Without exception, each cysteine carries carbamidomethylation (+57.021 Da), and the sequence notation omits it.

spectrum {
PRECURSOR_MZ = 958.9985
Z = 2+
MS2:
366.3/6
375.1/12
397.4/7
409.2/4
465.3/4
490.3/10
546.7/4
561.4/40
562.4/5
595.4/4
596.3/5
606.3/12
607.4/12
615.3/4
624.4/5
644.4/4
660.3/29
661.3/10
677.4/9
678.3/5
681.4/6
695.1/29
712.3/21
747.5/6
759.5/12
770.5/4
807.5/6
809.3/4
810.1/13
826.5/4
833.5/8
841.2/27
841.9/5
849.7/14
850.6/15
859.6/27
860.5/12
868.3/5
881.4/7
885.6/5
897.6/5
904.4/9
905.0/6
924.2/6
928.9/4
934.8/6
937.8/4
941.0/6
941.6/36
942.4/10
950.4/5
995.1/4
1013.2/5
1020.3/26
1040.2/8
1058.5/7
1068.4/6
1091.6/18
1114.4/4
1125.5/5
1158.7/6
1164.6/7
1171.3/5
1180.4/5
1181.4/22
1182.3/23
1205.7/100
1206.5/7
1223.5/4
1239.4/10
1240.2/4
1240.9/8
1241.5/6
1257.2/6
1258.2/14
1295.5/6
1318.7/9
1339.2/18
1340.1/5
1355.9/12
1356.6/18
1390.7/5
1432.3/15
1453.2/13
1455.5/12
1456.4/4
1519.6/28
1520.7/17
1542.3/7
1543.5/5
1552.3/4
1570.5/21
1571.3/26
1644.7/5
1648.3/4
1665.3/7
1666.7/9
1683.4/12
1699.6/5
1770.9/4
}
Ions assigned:
375.1	y3 +TVR
490.3	y4 +D
561.4	y5 +A
660.3	y6 +V
759.5	y7 +V
1020.3	y9 +CT
1091.6	y10 +A
1205.7	y11 +N
1318.7	y12 +I
1519.6	y14 +SN
810.1	y15 2+ +V
859.6	y16 2+ +V
712.3	b7
826.5	b8 +N
1356.6	b13
695.1	b7-NH3
809.3	b8-NH3
1239.4	b12-H2O
562.4	y5 13C
661.3	y6 13C
1206.5	y11 13C
1240.2	b12-H2O 13C
1520.7	y14 13C
Proposed sequence: AQVVSNINACTVVADTVR
Probability correct: 99%
Lower-ranked matches: nothing close
Modifications: only the fixed ones; Monoisotopic mass: 1915.9786 Da; Precursor error: +2.0 ppm; Bonds covered: 12 of 17; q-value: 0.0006; Source protein: T-complex protein 1 subunit eta (OsJ_22426, Q655B2); Species: Oryza sativa; Precursor neutral mass: 1915.982 Da; Residues the ladder does not order: A1-Q2, S5-N6, C10-T11, T16-R18

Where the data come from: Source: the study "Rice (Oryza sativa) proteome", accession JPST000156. The sample analysed here came from Oryza sativa. Experimental condition: material: undifferentiated cultured cells; extract: tryptic digest; fraction: IEF fraction 4. Digestion was done with trypsin. Mass spectrometer used: LTQ Orbitrap. MS2 resolution: low (0.5 m/z tolerance).